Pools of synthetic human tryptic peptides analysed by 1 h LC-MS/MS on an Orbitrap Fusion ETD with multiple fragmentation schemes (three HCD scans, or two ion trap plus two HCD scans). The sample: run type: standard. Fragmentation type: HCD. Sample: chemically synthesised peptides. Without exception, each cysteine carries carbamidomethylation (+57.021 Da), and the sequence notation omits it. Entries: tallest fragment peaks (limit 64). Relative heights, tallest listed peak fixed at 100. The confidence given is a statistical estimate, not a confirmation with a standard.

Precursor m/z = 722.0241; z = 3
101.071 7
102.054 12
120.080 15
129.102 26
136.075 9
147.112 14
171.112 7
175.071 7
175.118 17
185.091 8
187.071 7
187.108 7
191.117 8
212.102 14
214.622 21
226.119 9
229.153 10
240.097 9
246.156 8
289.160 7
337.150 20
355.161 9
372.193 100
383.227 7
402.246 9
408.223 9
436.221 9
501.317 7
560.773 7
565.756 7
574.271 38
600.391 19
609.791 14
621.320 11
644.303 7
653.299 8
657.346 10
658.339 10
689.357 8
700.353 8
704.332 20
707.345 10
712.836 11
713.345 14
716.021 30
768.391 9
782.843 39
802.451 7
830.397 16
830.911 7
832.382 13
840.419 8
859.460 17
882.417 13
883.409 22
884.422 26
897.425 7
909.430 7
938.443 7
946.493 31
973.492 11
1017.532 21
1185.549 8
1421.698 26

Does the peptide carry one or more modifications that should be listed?
None to report.

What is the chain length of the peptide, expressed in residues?
21 amino acid residues.

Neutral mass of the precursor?
2163.050 Da, the result of (m/z minus 1.00728) times 3.

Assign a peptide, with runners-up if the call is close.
{"RRDSLDSSTEASGSDVVLGGR": "firm, 99%"}

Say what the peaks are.
102.054	Imm-E
171.112	internal-LG
175.071	internal-SS
175.118	y1
214.622	b3++
289.160	y3
372.193	b6++
402.246	y4
501.317	y5
565.756	b10-NH3++
574.271	b10++
600.391	y6
609.791	b11++
644.303	b12-H2O++
653.299	b12++
716.021	parent-H2O+++
782.843	b15++
802.451	y8
830.397	b7
832.382	b16++
859.460	y9
938.443	b18++
946.493	y10
1017.532	y11
1421.698	y15